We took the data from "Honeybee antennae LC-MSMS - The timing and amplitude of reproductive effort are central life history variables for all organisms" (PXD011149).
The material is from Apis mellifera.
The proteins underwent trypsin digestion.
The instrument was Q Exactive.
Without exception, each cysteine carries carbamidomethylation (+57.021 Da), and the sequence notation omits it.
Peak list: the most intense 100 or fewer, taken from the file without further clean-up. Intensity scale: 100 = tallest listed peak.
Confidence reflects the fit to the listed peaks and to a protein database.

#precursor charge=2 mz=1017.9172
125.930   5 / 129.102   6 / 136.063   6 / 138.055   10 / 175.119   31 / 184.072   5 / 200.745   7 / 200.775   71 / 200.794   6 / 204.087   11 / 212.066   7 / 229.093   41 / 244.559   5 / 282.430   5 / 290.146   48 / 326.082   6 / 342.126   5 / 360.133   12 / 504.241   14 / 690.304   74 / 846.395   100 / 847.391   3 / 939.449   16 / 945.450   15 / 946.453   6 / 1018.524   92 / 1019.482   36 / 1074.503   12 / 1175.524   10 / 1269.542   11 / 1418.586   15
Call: NNMQENDDEVGVGEVDDR [high, 99%]
PTMs: none
Elemental formula: C78H123N25O37S
Calculated mass: 2033.8232 Da
Intensity explained: 50%
Backbone bonds with an ion: 8 of 17
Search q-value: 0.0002
Precursor neutral mass: 2033.820 Da
Order taken from the database: Q4-D8, E9-V10, G11-V12, G13-E14, V15-D16
Interpreted peaks: 175.119 (y1) | 212.066 (b2-NH3) | 229.093 (b2) | 290.146 (y2) | 342.126 (b3-H2O) | 360.133 (b3) | 504.241 (y4) | 690.304 (y6) | 846.395 (y8) | 847.391 (y8 M+1) | 1074.503 (y10)